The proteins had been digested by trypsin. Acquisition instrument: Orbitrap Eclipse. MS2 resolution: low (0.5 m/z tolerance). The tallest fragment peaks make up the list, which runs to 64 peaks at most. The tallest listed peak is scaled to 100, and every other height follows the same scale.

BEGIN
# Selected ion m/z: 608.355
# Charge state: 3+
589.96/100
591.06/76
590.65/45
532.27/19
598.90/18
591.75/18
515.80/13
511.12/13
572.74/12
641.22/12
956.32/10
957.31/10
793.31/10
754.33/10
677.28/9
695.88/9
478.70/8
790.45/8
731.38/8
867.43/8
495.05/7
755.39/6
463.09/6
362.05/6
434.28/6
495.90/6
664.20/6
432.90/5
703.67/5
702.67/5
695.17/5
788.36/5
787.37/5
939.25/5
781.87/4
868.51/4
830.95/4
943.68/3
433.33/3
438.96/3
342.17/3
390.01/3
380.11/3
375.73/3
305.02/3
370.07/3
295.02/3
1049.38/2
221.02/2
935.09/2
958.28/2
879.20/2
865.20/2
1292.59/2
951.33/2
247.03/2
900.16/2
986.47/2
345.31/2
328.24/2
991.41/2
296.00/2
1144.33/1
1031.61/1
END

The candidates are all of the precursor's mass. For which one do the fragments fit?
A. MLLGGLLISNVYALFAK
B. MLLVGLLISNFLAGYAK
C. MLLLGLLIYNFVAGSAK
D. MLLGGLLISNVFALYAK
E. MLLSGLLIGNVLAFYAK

Selected: C, MLLLGLLIYNFVAGSAK. b and y ions matched: 3 for A, 2 for B, 14 for C, 2 for D and 3 for E.

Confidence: very high
Labelled peaks:
m/z 305.02: y3 +SAK
m/z 362.05: y4 +G
m/z 532.27: y6 +VA
m/z 793.31: y8 +NF
m/z 956.32: y9 +Y
m/z 478.70: y9++
m/z 677.28: y13++
m/z 641.22: b6
m/z 754.33: b7 +L
m/z 867.43: b8 +I
m/z 434.28: b8++
m/z 515.80: b9++ +Y
m/z 572.74: b10++ +N
m/z 695.88: b12++ +FV
m/z 731.38: b13++ +A
m/z 511.12: b5-NH3
m/z 868.51: b8 iso1